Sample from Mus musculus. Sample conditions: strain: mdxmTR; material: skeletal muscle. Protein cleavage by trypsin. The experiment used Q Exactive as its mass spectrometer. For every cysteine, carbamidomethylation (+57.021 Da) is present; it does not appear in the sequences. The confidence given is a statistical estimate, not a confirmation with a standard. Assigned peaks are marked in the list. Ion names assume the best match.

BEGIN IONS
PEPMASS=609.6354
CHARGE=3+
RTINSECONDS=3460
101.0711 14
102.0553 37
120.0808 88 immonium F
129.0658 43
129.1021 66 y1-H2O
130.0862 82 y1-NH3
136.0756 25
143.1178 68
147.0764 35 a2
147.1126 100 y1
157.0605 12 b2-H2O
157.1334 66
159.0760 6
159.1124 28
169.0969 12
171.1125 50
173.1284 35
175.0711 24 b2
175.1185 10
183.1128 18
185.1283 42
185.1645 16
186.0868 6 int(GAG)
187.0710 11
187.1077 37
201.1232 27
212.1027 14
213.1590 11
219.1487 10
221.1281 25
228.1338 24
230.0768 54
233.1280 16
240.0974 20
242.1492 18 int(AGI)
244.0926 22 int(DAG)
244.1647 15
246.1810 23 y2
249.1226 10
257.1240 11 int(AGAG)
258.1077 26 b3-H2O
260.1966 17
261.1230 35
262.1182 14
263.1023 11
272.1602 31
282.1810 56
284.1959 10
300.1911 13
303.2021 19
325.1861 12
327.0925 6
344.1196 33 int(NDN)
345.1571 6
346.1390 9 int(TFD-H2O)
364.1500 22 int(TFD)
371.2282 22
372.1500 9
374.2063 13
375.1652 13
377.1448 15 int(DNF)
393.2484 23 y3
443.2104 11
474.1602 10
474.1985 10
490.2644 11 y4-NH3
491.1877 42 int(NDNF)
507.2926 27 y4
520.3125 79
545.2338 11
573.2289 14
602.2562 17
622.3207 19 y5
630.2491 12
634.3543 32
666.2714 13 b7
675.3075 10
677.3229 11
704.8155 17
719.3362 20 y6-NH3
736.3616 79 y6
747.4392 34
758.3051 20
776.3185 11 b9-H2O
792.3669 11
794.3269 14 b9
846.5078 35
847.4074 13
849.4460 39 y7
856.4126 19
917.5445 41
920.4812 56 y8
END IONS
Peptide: SSTFDAGAGIALNDNFVK [0.99]
Mods: none; Formula: C80H123N21O28; Monoisotopic mass: 1825.8846 Da; Mass error: -0.1 ppm; Share of listed intensity explained: 40%; Backbone bonds with an ion: 11 of 17; Observed mass: 1825.884 Da; Termini: one end was not made by the enzyme